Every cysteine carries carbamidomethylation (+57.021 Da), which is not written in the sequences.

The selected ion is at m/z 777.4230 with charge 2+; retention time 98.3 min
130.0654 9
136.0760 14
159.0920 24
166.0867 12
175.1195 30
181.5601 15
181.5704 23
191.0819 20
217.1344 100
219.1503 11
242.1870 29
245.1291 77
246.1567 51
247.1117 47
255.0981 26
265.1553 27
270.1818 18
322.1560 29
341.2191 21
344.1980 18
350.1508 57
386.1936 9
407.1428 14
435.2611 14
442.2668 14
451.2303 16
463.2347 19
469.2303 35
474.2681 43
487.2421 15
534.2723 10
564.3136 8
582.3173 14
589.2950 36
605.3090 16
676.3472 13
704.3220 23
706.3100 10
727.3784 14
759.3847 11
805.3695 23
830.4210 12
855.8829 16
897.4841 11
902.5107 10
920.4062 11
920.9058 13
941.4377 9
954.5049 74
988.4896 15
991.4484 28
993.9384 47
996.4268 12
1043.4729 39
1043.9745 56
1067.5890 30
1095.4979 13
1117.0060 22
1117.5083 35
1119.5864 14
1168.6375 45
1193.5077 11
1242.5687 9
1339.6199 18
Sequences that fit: {"YWLAAATATGIK[+42.0106]VF": 0.99}
Formula: C76H112N16O19 | Calculated mass: 1552.8290 Da | Error: +1.6 ppm | Matched intensity: 18% | Cleavages seen: 8 of 13 | Source protein: Small ribosomal subunit protein RACK1 (ASC1, P38011) | Protein's organism: Saccharomyces cerevisiae | Observed mass: 1552.831 Da | Peptide ends: one end was not made by the enzyme | Order not fixed by the main ion series: Y1-W2, T7-I11
Fragment assignments: 136.0760 imm(Y), 159.0920 imm(W), 166.0867 y1, 265.1553 y2, 322.1560 a2, 350.1508 b2, 435.2611 y3, 463.2347 b3, 534.2723 b4, 605.3090 b5, 676.3472 b6, 759.3847 b7-H2O, 830.4210 b8-H2O, 988.4896 b10-H2O, 1119.5864 b11

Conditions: In terms of species, the sample is from Saccharomyces cerevisiae. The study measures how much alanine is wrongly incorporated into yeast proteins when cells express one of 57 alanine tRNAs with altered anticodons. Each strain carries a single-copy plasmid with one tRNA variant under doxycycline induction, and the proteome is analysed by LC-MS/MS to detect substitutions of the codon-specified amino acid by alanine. Bead-beating lysis, reduction/alkylation, LysC digestion (or Sulfo-NHS acetylation plus trypsin for Lys variants), C18 stage-tip desalting; C18 nanoLC 95-min gradient, Orbitrap Eclipse data-dependent HCD MS/MS. Experimental condition: material: cells; medium: medium lacking leucine and uracil. Enzymatic digestion was performed using trypsin. Fragmentation by HCD; spectra measured on Orbitrap Eclipse.